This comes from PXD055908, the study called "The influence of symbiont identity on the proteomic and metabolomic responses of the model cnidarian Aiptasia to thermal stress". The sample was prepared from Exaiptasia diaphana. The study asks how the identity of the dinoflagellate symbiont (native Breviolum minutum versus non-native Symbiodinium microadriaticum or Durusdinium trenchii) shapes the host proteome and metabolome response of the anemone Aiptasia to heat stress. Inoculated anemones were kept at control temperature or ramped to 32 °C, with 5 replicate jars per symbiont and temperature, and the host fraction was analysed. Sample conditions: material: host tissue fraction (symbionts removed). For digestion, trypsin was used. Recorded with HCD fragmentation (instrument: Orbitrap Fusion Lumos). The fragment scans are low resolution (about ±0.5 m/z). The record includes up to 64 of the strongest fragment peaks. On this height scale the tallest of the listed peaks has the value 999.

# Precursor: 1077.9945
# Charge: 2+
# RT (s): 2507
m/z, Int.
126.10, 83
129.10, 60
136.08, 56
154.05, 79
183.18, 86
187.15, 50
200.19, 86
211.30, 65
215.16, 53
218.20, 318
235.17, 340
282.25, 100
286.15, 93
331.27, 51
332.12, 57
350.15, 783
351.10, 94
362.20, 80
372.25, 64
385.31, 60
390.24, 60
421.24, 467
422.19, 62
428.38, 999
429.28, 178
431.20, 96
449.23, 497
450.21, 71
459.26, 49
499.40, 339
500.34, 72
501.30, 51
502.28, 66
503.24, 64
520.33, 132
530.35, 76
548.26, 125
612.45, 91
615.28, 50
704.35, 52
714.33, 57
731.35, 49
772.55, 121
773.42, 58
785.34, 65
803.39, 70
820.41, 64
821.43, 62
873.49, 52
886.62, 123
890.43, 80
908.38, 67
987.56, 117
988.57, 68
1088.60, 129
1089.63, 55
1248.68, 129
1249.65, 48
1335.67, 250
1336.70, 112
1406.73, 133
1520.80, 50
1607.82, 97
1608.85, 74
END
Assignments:
m/z 218.20: y2+ +AK
m/z 331.27: y3+ +I
m/z 428.38: y4+ +P
m/z 499.40: y5+ +A
m/z 612.45: y6+ +L
m/z 772.55: y7+ +C(cam)
m/z 886.62: y8+ +N
m/z 987.56: y9+ +T
m/z 1088.60: y10+ +T
m/z 1248.68: y11+ +C(cam)
m/z 1335.67: y12+ +S
m/z 1406.73: y13+ +A
m/z 1520.80: y14+ +N
m/z 1607.82: y15+ +S
m/z 235.17: b2+ +SM(ox)
m/z 350.15: b3+ +D
m/z 449.23: b4+ +V
m/z 548.26: b5+ +V
m/z 820.41: b8+ +SNA
m/z 129.10: y1-H2O+
m/z 200.19: y2-H2O+
m/z 332.12: b3-H2O+
m/z 431.20: b4-H2O+
m/z 530.35: b5-H2O+
m/z 731.35: b7-H2O+
m/z 803.39: b8-NH3+
m/z 890.43: b9-NH3+
m/z 421.24: a4+
m/z 520.33: a5+
m/z 351.10: b3+ iso1
m/z 429.28: y4+ iso1
m/z 450.21: b4+ iso1
m/z 500.34: y5+ iso1
m/z 773.42: y7+ iso1
m/z 988.57: y9+ iso1
m/z 1089.63: y10+ iso1
m/z 1249.65: y11+ iso1
m/z 1336.70: y12+ iso1
m/z 1608.85: y15+ iso1
Candidate sequences: {"SM(ox)DVVSNASC(cam)TTNC(cam)LAPIAK": "99%"}
PTMs: oxidation on M2, carbamidomethylation on C10 and carbamidomethylation on C14
Precursor mass error: -0.5 ppm
Explained intensity: 81%
From protein: Glyceraldehyde-3-phosphate dehydrogenase (A0A913WWP2)
Position in protein: 142-161
Protein's organism: Exaiptasia diaphana
Measured neutral mass: 2153.974 Da